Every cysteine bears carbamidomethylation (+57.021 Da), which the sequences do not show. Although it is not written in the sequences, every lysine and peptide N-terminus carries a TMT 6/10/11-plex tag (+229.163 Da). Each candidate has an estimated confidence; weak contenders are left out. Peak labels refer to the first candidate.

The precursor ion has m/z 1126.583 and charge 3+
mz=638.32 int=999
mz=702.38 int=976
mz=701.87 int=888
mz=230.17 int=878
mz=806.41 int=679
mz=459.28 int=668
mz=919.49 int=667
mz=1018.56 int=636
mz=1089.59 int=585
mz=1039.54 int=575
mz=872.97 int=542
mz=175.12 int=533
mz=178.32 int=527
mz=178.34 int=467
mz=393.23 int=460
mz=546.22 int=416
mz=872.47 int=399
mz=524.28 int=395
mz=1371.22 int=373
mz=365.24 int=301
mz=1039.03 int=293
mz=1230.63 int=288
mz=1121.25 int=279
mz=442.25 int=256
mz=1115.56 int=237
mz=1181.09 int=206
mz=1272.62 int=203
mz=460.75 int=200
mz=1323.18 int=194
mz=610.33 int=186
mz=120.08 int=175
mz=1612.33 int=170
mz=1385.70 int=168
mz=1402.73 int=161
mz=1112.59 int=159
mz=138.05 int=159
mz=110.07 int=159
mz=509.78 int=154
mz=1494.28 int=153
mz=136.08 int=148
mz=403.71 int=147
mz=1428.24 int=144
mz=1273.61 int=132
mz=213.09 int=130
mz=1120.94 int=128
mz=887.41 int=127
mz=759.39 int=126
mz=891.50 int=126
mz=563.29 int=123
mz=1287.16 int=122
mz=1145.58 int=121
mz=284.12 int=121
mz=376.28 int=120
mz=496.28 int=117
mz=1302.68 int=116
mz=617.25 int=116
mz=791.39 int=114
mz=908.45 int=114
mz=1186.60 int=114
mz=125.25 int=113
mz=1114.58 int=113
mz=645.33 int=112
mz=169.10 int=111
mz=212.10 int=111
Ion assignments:
ion	m/z
b3	638.32
y13^2 M+1	702.38
y13^2	701.87
cleaved tag	230.17
b5	806.41
y3	459.28
b6	919.49
b7	1018.56
b8	1089.59
y19^2 M+1	1039.54
y16^2 M+1	872.97
y1	175.12
b1	393.23
int. PDAFD	546.22
y16^2	872.47
b2	524.28
a1	365.24
y19^2	1039.03
y3-NH3	442.25
y12-NH3	1272.62
a3	610.33
imm(F)	120.08
y13-NH3	1385.70
y13	1402.73
imm(Y)	136.08
int. PD	213.09
y14^2	759.39
a6	891.50
int. APD	284.12
a2	496.28
y12^2	645.33
int. PA	169.10
int. NP	212.10
Top candidate: YMNPAIVAPDAFDIIDLSAGGQLTTDQRR, probability 99%
Modified residues: only the fixed ones; Backbone bonds with an ion: 14 of 28; Observed mass: 3376.727 Da

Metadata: The biological material was derived from Homo sapiens. Conditions of this sample: material: cultured cells. The sample was digested using trypsin. Peptides were fragmented with HCD and the spectra were recorded on Orbitrap Fusion Lumos.